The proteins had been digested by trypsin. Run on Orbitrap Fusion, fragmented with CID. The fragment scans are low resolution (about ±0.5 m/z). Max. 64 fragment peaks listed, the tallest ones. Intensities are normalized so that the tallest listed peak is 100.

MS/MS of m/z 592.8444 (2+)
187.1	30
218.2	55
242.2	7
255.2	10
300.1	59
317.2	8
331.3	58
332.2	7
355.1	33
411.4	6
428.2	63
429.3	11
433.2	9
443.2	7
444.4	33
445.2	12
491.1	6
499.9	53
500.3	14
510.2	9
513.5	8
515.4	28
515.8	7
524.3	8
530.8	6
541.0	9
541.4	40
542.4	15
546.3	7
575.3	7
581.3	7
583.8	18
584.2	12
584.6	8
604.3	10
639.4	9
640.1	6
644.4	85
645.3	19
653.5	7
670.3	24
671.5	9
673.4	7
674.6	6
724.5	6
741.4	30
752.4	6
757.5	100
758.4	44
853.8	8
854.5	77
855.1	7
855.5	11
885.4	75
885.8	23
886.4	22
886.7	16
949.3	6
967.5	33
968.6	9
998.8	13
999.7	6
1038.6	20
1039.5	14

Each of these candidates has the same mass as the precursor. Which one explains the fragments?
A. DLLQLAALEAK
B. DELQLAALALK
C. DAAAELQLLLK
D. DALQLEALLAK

It's D: DALQLEALLAK.

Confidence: 99%
Peak labels: b2 = 187.1 | y2 = 218.2 | b3 = 300.1 | y3 = 331.3 | b4 = 428.2 | b4 M+1 = 429.3 | y8++ = 443.2 | y4 = 444.4 | y4 M+1 = 445.2 | y9++ = 499.9 | y5 = 515.4 | b5-NH3 = 524.3 | b5 = 541.4 | b5 M+1 = 542.4 | precursor-H2O++ = 583.8 | y6 = 644.4 | y6 M+1 = 645.3 | b6-NH3 = 653.5 | b6 = 670.3 | b7-NH3 = 724.5 | b7 = 741.4 | y7 = 757.5 | y7 M+1 = 758.4 | b8 = 854.5 | y8 = 885.4 | b9 = 967.5 | b9 M+1 = 968.6 | b10 = 1038.6 | b10 M+1 = 1039.5